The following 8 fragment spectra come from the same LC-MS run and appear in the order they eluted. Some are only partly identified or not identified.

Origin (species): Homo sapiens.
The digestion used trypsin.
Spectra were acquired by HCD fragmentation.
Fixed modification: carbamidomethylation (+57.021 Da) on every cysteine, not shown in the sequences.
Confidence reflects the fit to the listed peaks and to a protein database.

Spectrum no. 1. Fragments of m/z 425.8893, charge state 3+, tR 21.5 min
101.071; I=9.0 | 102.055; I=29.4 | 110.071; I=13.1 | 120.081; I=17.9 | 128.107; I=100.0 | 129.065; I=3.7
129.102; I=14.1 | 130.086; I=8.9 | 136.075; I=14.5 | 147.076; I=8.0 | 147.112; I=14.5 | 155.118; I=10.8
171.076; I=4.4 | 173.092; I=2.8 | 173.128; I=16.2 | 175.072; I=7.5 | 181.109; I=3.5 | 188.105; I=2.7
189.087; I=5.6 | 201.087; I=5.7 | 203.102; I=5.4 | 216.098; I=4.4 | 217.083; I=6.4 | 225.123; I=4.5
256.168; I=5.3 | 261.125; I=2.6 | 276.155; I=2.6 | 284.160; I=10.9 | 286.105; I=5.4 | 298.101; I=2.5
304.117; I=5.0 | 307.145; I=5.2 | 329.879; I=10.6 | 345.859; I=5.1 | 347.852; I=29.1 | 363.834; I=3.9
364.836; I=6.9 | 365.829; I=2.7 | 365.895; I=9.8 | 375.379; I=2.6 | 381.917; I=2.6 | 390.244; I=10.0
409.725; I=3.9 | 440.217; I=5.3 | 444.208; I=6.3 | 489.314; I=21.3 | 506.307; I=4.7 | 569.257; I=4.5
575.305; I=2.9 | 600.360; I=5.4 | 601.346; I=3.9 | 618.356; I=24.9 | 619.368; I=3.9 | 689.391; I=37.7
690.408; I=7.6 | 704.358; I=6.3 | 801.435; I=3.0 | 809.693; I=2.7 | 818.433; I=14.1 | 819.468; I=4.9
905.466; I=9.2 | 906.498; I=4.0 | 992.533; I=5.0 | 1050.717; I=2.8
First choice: [Acetyl]-LQSSEAEVRSK
Confidence: very high, 99%
Formula: C52H90N16O21 | Error: -0.4 ppm | Cleavages seen: 8 of 10 | Measured neutral mass: 1274.646 Da
Peak identities: immonium Q at 101.071, immonium E at 102.055, a1 at 128.107, y1-H2O at 129.102, y1-NH3 at 130.086, internal SS-CO at 147.076, y1 at 147.112, internal EA-CO at 173.092, internal SS at 175.072, internal SE-CO at 189.087, internal EA at 201.087, internal QS at 216.098, internal SE at 217.083, a2 at 256.168, b2 at 284.160, y3 at 390.244, y7++ at 409.725, b4-H2O at 440.217, y4 at 489.314, b5-H2O at 569.257, y5 at 618.356, y6 at 689.391, y7 at 818.433, y8 at 905.466

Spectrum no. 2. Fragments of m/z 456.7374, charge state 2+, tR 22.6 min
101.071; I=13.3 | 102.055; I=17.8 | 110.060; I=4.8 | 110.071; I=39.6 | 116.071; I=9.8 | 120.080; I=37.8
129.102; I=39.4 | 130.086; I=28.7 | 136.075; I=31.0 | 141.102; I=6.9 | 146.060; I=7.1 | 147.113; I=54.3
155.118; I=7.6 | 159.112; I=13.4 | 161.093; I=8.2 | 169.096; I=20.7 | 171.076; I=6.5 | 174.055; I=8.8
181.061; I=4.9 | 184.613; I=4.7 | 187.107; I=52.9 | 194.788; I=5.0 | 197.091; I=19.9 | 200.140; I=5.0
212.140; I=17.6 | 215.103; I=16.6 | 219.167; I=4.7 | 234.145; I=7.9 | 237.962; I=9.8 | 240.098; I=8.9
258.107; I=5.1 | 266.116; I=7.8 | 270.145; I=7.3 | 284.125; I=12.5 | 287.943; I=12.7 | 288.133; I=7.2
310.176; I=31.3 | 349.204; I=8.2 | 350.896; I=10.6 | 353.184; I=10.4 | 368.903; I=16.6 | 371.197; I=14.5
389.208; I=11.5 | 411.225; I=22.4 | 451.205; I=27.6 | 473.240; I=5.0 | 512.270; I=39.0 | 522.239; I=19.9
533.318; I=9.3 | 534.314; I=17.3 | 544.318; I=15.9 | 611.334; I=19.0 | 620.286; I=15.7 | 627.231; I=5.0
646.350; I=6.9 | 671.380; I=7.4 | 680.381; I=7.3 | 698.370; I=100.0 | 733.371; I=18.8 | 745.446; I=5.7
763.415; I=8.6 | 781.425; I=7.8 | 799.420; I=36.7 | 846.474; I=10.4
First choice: [Acetyl]-ATSVTTYK
Confidence: very high, 99%
Formula: C40H65N9O15 | Error: +0.3 ppm | Cleavages seen: 7 of 7 | Measured neutral mass: 911.460 Da
Peak identities: y1-H2O at 129.102, y1-NH3 at 130.086, immonium Y at 136.075, y1 at 147.113, a2 at 187.107, b2-H2O at 197.091, b2 at 215.103, b3-H2O at 284.125, y2 at 310.176, y3 at 411.225, y4 at 512.270, y5 at 611.334, y6 at 698.370, y7 at 799.420

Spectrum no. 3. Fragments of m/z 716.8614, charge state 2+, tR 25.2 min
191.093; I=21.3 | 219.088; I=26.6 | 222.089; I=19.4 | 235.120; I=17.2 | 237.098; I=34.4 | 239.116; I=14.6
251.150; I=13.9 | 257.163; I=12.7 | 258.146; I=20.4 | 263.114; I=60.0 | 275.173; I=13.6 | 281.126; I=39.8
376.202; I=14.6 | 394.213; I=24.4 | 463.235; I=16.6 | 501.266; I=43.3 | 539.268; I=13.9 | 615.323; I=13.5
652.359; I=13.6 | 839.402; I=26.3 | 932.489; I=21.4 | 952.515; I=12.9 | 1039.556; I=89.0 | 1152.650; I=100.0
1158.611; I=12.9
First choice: [Acetyl]-THLSLSHNPEQK
Confidence: high, 90%
Formula: C61H97N19O21 | Error: -1.7 ppm | Cleavages seen: 5 of 11 | Measured neutral mass: 1431.708 Da
Peak identities: y2-H2O at 257.163, y2-NH3 at 258.146, b2-H2O at 263.114, y2 at 275.173, b2 at 281.126, b3-H2O at 376.202, b3 at 394.213, b4-H2O at 463.235, y4 at 501.266, y7 at 839.402

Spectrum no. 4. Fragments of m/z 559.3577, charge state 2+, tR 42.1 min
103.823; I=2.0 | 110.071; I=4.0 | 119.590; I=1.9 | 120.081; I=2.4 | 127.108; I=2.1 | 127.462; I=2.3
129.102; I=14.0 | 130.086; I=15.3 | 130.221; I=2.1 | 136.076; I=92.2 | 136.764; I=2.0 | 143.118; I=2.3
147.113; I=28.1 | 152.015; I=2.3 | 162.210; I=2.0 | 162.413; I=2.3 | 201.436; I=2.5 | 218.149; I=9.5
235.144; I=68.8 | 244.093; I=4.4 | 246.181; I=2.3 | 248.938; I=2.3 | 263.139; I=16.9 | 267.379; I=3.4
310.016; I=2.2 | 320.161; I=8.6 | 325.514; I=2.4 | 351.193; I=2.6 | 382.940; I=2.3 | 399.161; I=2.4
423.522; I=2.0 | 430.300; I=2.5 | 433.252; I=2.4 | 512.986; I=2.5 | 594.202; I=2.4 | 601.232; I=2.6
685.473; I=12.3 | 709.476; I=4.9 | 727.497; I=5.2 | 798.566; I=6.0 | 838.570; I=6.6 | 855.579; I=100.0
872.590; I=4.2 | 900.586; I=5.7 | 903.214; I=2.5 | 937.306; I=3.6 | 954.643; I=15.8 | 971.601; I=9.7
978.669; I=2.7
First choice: YVGLVRVLAK
Confidence: very high, 99%
Formula: C53H92N14O12 | Error: -1.0 ppm | Cleavages seen: 7 of 9 | Measured neutral mass: 1116.701 Da
Peak identities: y1-H2O at 129.102, y1-NH3 at 130.086, immonium Y at 136.076, y1 at 147.113, y2 at 218.149, a2 at 235.144, b2 at 263.139, b3 at 320.161, y4 at 430.300, y6 at 685.473, y7 at 798.566, y8 at 855.579, y9 at 954.643, b9 at 971.601

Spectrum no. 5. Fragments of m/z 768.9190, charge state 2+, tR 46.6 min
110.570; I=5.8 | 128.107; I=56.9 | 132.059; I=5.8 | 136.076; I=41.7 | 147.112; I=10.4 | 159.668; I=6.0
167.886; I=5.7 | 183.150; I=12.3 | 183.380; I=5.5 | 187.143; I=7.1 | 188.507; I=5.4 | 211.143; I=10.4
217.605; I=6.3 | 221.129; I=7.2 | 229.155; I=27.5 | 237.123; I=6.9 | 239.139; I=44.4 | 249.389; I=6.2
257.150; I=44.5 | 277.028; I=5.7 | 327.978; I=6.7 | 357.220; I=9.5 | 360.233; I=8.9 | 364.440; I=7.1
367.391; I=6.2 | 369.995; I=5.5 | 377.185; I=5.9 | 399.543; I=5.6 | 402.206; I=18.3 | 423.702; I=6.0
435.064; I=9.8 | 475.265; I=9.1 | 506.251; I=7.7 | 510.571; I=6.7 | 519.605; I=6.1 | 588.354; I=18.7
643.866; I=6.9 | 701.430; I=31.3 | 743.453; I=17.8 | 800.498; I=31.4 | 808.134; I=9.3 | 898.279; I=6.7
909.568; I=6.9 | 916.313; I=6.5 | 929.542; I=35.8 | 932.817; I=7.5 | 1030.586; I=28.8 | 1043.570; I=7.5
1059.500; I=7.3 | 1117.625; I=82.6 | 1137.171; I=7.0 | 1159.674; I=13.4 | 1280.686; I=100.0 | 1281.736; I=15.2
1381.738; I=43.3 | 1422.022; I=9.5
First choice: [Acetyl]-LTYSTEVLLDRGK
Confidence: very high, 99%
Formula: C68H113N17O23 | Error: +2.6 ppm | Cleavages seen: 11 of 12 | Measured neutral mass: 1535.823 Da
Peak identities: a1 at 128.107, immonium Y at 136.076, y1 at 147.112, a2 at 229.155, b2-H2O at 239.139, b2 at 257.150, y3 at 360.233, b3-H2O at 402.206, y4 at 475.265, y5 at 588.354, y6 at 701.430, y7 at 800.498, y8 at 929.542, y9 at 1030.586, y10 at 1117.625, y11 at 1280.686, y12 at 1381.738

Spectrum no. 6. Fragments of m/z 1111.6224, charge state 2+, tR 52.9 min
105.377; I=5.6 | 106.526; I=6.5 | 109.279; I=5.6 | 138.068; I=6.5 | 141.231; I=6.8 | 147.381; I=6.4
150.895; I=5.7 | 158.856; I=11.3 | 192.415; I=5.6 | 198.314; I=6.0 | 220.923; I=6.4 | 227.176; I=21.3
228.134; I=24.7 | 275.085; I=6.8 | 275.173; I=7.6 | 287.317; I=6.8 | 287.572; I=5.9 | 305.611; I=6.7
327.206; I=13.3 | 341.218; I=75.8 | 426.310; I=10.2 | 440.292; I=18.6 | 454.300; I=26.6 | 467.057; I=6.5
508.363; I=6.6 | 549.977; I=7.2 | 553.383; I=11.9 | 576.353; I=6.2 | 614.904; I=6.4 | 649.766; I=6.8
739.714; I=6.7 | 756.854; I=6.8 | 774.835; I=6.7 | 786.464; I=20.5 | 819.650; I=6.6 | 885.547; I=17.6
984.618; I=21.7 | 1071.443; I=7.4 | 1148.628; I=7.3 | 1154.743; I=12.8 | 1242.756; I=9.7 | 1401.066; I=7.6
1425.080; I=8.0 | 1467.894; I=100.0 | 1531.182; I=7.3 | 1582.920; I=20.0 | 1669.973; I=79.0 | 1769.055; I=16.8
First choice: ILNLVSDPESGIVVNGQLVGAK
Confidence: low, 60%
Measured neutral mass: 2221.230 Da
Peak identities: b2 at 227.176, y3 at 275.173, b3 at 341.218, a4 at 426.310, b4 at 454.300

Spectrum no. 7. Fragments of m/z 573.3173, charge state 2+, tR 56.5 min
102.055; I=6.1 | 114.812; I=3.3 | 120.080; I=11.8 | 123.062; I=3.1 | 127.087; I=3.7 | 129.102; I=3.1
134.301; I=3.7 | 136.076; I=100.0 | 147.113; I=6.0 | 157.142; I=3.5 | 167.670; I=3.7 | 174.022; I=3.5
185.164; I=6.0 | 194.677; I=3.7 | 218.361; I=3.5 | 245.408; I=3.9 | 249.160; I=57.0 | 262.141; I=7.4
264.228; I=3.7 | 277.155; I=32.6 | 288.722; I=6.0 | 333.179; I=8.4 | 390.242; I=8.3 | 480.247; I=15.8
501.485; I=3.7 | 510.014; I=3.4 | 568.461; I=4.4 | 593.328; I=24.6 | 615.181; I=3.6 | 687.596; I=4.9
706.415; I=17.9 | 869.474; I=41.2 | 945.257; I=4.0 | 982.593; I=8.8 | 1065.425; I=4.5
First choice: YLYLLFADK
Confidence: very high, 99%
Formula: C58H84N10O14 | Error: +2.8 ppm | Cleavages seen: 7 of 8 | Measured neutral mass: 1144.620 Da
Peak identities: immonium F at 120.080, y1-H2O at 129.102, immonium Y at 136.076, y1 at 147.113, a2 at 249.160, y2 at 262.141, b2 at 277.155, y3 at 333.179, internal LYL at 390.242, y4 at 480.247, y5 at 593.328, y6 at 706.415, y7 at 869.474

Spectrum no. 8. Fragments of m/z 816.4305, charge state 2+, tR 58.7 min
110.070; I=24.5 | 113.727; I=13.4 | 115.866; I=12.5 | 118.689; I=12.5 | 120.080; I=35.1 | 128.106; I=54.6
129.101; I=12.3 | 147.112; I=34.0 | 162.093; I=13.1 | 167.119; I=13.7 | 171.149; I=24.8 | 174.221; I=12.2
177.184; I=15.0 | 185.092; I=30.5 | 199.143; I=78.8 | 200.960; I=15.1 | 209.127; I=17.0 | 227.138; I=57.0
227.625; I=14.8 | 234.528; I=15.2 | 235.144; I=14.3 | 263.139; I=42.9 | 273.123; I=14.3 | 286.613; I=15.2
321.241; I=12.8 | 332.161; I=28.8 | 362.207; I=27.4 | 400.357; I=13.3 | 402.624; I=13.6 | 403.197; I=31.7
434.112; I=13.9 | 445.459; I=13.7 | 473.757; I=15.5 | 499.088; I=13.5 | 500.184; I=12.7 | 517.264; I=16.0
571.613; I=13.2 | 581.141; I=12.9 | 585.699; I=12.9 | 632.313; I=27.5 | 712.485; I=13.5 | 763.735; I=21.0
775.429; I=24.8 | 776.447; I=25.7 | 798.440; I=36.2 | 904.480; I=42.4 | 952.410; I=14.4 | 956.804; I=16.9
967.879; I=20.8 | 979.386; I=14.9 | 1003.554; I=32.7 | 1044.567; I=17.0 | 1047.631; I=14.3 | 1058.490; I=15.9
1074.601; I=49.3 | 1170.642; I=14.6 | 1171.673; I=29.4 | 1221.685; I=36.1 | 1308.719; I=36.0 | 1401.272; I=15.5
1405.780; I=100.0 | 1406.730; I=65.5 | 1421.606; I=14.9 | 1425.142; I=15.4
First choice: [Acetyl]-IAPSFAVESIEDALK
Confidence: high, 90%
Formula: C74H118N16O25 | Error: +0.6 ppm | Cleavages seen: 4 of 14 | Measured neutral mass: 1630.846 Da
Peak identities: immonium F at 120.080, a1 at 128.106, y1-H2O at 129.101, y1 at 147.112, a2 at 199.143, b2-H2O at 209.127, b2 at 227.138, internal PSF at 332.161, internal APSF at 403.197, y7 at 775.429, y8 at 904.480